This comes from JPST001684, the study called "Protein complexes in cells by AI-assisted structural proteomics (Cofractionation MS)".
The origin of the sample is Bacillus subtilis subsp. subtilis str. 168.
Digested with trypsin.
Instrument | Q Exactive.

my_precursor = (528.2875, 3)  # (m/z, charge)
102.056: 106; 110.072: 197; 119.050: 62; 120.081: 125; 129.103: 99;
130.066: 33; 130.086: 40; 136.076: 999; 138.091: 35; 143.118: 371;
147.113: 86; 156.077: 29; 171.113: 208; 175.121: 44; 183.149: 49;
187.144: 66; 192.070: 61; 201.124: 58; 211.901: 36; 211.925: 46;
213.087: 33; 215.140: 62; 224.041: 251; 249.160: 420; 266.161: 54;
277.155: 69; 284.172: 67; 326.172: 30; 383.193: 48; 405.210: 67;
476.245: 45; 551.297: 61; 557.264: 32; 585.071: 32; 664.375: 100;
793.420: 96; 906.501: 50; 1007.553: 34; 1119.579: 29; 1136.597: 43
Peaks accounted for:
| m/z | ion |
|---|---|
| 147.113 | y1 +K |
| 284.172 | y2 +H |
| 551.297 | y5 +N[Ammonia-loss]GI |
| 664.375 | y6 +I |
| 793.420 | y7 +E |
| 906.501 | y8 +L |
| 1007.553 | y9 +T |
| 1136.597 | y10 +E |
| 277.155 | b2 +YL |
| 129.103 | y1-H2O |
| 130.086 | y1-NH3 |
| 266.161 | y2-H2O |
| 1119.579 | y10-NH3 |
| 249.160 | a2 |
| 143.118 | internal LG-CO |
| 171.113 | internal LG |
| 187.144 | internal TL-CO |
| 215.140 | internal TL |
| 102.056 | E immonium |
| 110.072 | H immonium |
| 136.076 | Y immonium |
Rank 1: YLGIETLEIN[Ammonia-loss]GIHK
Match confidence: 70%
Measured neutral mass: 1581.841 Da